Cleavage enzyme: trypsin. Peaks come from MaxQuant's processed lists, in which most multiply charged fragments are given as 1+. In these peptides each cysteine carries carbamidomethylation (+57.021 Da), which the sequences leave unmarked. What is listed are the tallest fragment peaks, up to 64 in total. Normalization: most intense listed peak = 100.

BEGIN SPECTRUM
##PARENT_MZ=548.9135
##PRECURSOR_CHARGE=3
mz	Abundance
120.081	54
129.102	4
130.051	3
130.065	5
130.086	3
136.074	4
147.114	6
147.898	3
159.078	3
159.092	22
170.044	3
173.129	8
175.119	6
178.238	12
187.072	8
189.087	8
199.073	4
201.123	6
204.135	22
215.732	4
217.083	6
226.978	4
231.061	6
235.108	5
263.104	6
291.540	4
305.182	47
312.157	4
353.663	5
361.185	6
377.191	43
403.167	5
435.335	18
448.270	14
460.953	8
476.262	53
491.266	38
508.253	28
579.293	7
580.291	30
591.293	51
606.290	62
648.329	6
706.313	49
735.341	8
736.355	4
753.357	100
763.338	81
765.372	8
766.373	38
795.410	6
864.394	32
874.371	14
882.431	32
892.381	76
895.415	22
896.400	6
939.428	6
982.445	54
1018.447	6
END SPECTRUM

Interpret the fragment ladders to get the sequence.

Precursor (3+) at m/z 548.9135: neutral mass 1643.719 Da.

The y-ion series, read from the C-terminus, with a start of 19.018 (water plus a proton):
y1 147.114: +128.096 = K
y2 204.135: +57.021 = G
y3 305.182: +101.047 = T
y4 491.266: +186.084 = W
y5 606.290: +115.024 = D
y6 753.357: +147.067 = F
y? 939.428: +186.071 = a gap, perhaps W, or A + D, or E + G
Going from the last y ion to the whole peptide (MH+): 705.30 = a gap of unknown composition

Stepping through the b ions from the N-terminus, beginning from a proton (1.007):
b? 377.191: +376.184 = a gap of unknown composition
b? 476.262: +99.071 = V
b? 591.293: +115.031 = D
b? 706.313: +115.020 = D
b? 763.338: +57.025 = G
b? 892.381: +129.043 = E

The steps fix [376.184 Da]VDDGEFDWTGK, where a mass stands for residues that they leave open.

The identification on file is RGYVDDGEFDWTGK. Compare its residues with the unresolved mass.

376.184 Da is RGY, whose residues add up to 376.186.
The whole peptide comes to 1643.722 Da, against 1643.719 measured.

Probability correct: 0.99
Ions assigned:
| m/z | ion |
|---|---|
| 120.081 | immonium F |
| 129.102 | y(1)-H2O |
| 130.086 | y(1)-NH3 |
| 136.074 | immonium Y |
| 147.114 | y(1) |
| 159.078 | int TG |
| 159.092 | immonium W |
| 187.072 | int GE |
| 204.135 | y(2) |
| 231.061 | int DD |
| 235.108 | int FD-CO |
| 263.104 | int FD |
| 305.182 | y(3) |
| 353.663 | b(6)(2+) |
| 377.191 | b(3) |
| 448.270 | a(4) |
| 476.262 | b(4) |
| 491.266 | y(4) |
| 591.293 | b(5) |
| 606.290 | y(5) |
| 706.313 | b(6) |
| 735.341 | y(6)-H2O |
| 753.357 | y(6) |
| 763.338 | b(7) |
| 864.394 | y(7)-H2O |
| 874.371 | b(8)-H2O |
| 892.381 | b(8) |
| 939.428 | y(8) |